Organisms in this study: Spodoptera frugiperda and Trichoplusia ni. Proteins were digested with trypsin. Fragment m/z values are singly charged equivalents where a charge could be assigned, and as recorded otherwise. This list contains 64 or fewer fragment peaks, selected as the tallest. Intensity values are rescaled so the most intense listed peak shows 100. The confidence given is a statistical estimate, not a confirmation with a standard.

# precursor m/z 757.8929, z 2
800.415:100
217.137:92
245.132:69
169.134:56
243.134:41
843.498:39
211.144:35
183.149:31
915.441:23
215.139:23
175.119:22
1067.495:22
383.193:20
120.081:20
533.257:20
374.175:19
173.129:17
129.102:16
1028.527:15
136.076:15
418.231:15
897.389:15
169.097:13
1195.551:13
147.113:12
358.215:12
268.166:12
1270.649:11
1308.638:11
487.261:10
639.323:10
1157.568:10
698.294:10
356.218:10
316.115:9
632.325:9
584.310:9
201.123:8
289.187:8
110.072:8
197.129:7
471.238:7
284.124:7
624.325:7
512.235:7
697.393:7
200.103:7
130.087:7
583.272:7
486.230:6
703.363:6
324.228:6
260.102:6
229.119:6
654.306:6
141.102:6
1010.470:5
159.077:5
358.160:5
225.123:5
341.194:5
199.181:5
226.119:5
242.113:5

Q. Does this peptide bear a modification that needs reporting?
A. No, nothing to report.

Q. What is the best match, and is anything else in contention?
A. IMLELDPAVDEAAK 0.99

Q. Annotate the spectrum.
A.
129.102  y1-H2O+
130.087  y1-NH3+
141.102  internal-PA-CO
147.113  y1+
169.097  internal-PA
201.123  y2-NH3+
215.139  internal-LE-CO
217.137  a2+
225.123  internal-LE-H2O
229.119  internal-LD
243.134  internal-LE
245.132  b2+
268.166  internal-PAV
284.124  internal-DPA
289.187  y3+
316.115  internal-DEA
356.218  internal-LEL
358.160  internal-ELD
358.215  b3+
374.175  internal-MLE
383.193  internal-DPAV
418.231  y4+
487.261  b4+
512.235  internal-PAVDE
533.257  y5+
583.272  internal-PAVDEA
632.325  y6+
703.363  y7+
800.415  y8+
915.441  y9+
1028.527  y10+
1157.568  y11+
1270.649  y12+